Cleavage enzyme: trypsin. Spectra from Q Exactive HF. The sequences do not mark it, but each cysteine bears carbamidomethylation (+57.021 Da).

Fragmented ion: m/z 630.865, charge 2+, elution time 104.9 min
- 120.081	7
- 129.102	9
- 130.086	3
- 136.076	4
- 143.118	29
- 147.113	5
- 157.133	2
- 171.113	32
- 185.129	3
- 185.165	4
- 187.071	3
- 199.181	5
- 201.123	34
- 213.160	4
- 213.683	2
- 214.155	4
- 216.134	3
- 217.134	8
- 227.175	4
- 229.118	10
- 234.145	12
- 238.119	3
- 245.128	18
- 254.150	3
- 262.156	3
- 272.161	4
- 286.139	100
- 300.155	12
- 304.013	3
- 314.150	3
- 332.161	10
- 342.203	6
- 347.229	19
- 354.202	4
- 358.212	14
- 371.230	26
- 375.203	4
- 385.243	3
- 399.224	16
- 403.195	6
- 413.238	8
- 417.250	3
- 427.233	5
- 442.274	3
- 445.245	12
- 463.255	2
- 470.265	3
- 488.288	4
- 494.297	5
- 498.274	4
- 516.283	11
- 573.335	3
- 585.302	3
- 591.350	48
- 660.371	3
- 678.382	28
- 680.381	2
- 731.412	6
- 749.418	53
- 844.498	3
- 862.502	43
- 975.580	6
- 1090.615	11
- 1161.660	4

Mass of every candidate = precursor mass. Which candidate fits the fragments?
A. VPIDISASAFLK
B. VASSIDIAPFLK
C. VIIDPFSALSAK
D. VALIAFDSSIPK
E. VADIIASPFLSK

VADIIASPFLSK, labeled E. Matching b and y ions: 2 for A, 4 for B, 3 for C, 4 for D and 14 for E.

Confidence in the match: firm
Ions assigned:
- 120.08: immonium F
- 129.10: y1-H2O
- 130.09: y1-NH3
- 143.12: a2
- 147.11: y1
- 157.13: internal IA-CO
- 171.11: b2
- 185.13: internal IA
- 187.07: internal AD
- 199.18: internal II-CO
- 201.12: internal LS
- 216.13: y2-H2O
- 217.13: internal PF-CO
- 227.18: internal II
- 229.12: internal DI
- 234.15: y2
- 245.13: internal PF
- 254.15: internal IAS-H2O
- 272.16: internal IAS
- 286.14: b3
- 300.16: internal ADI
- 314.15: internal SPF-H2O
- 332.16: internal SPF
- 342.20: internal DII
- 347.23: y3
- 358.21: internal PFL
- 371.23: a4
- 385.24: internal IIAS
- 399.22: b4
- 403.20: internal ASPF
- 413.24: internal ADII
- 445.25: internal SPFL
- 494.30: y4
- 573.34: y5-H2O
- 591.35: y5
- 660.37: y6-H2O
- 678.38: y6
- 731.41: y7-H2O
- 749.42: y7
- 844.50: y8-H2O
- 862.50: y8
- 975.58: y9
- 1090.62: y10
- 1161.66: y11